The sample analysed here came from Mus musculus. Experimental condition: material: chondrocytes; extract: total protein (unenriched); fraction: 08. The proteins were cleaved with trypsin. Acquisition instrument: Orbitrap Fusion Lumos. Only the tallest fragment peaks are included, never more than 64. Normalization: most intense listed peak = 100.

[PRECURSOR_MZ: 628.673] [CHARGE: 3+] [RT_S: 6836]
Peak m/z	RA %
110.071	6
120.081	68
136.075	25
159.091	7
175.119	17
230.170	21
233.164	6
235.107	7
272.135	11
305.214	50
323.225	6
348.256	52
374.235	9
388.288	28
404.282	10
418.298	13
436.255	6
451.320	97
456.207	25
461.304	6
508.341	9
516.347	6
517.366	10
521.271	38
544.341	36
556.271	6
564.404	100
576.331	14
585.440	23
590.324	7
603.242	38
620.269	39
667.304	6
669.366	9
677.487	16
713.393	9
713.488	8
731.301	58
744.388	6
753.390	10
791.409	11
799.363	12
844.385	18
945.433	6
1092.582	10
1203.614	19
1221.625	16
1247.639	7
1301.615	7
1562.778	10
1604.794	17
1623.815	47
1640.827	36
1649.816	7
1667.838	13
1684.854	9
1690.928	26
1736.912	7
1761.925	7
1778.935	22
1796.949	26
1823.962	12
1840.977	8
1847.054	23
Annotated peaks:
* 451.320 = y1 +K[TMTpro]
* 564.404 = y2 +L
* 677.487 = y3 +I
* 456.207 = b1 +[TMTpro]-C[Trioxidation]
* 603.242 = b2 +M[Oxidation]
* 731.301 = b3 +Q
* 844.385 = b4 +L
* 945.433 = b5 +T
* 667.304 = b3-64
* 120.081 = F immonium
* 305.214 = whole tag
Leading candidate: [TMTpro]-C[Trioxidation]M[Oxidation]QLTDFILK[TMTpro] [90%]
Mods: a TMTpro tag on the N-terminus, trioxidation on C1, oxidation on M2 and a TMTpro tag on K10
Chemical formula: C70[13C]14H140N14[15N]4O25S2
Theoretical neutral mass: 1883.0030 Da
Bonds covered: 8 of 9
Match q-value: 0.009
Observed mass: 1882.997 Da